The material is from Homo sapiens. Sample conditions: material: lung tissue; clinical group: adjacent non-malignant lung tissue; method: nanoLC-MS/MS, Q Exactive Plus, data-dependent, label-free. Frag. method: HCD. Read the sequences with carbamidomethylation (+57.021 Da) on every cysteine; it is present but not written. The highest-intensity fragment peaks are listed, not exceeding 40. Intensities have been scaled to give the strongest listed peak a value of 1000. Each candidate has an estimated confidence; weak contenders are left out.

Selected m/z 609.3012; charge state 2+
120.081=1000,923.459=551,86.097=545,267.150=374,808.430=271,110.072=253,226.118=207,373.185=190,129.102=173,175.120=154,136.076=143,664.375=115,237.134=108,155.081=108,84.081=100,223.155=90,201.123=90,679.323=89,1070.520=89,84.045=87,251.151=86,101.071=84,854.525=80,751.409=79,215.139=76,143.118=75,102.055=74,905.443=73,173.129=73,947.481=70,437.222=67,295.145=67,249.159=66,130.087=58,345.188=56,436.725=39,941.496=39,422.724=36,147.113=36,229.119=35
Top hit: FFDGSGYAVVR
Match probability: 99%
Alternative assignments: none close
PTMs: none | Formula: C57H80N14O16 | Bond coverage: 6 of 10 | From protein: Laminin subunit alpha-4 (LAMA4, Q16363) | Location: 1051-1061 | Organism: Homo sapiens | Residues whose order the peaks leave open: G6-V10
Interpreted peaks:
120.081=1000 "imm(F)",923.459=551 "y9",86.097=545 "none",267.150=374 "a2",808.430=271 "y8",110.072=253 "none",226.118=207 "none",373.185=190 "none",129.102=173 "none",175.120=154 "y1",136.076=143 "imm(Y)",664.375=115 "y6",237.134=108 "none",155.081=108 "none",84.081=100 "none",223.155=90 "none",201.123=90 "none",679.323=89 "none",1070.520=89 "y10",84.045=87 "none",251.151=86 "none",101.071=84 "none",854.525=80 "none",751.409=79 "y7",215.139=76 "none",143.118=75 "none",102.055=74 "none",905.443=73 "y9-H2O",173.129=73 "none",947.481=70 "none",437.222=67 "none",295.145=67 "b2",249.159=66 "none",130.087=58 "none",345.188=56 "none",436.725=39 "none",941.496=39 "none",422.724=36 "none",147.113=36 "none",229.119=35 "none"